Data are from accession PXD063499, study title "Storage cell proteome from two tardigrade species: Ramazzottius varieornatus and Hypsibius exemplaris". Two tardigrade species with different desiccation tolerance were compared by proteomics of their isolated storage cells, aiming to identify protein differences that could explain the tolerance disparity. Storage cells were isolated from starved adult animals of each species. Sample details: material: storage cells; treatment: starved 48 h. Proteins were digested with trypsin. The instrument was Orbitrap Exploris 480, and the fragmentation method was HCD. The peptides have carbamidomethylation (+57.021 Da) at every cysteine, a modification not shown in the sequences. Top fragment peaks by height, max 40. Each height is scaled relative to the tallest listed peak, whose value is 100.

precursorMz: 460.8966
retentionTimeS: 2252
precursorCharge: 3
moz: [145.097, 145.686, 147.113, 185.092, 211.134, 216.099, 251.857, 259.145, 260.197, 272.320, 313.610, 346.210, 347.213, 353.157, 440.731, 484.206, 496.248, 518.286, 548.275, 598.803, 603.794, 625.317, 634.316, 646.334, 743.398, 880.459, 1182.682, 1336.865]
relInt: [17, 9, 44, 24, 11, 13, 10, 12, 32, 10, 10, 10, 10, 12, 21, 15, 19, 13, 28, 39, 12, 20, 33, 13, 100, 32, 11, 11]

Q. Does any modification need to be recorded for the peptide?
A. Yes, the peptide has acetylation on the N-terminus.

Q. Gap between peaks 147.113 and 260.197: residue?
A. The two peaks differ by 113.084; this matches leucine or isoleucine (L/I), residue mass 113.084.

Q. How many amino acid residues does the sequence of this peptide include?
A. Length: 12 residues.

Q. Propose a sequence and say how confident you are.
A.
1. [+42.0106]-AATSQHPQEELK, probability 0.99

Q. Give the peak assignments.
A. y1 at 147.11, b2 at 185.09, internal-SQ at 216.10, y2 at 260.20, internal-SQH at 353.16, y7++ at 440.73, b5-NH3 at 484.21, y8-NH3++ at 496.25, y4 at 518.29, y9++ at 548.28, y10++ at 598.80, y11-H2O++ at 625.32, y11++ at 634.32, y5 at 646.33, y6 at 743.40, y7 at 880.46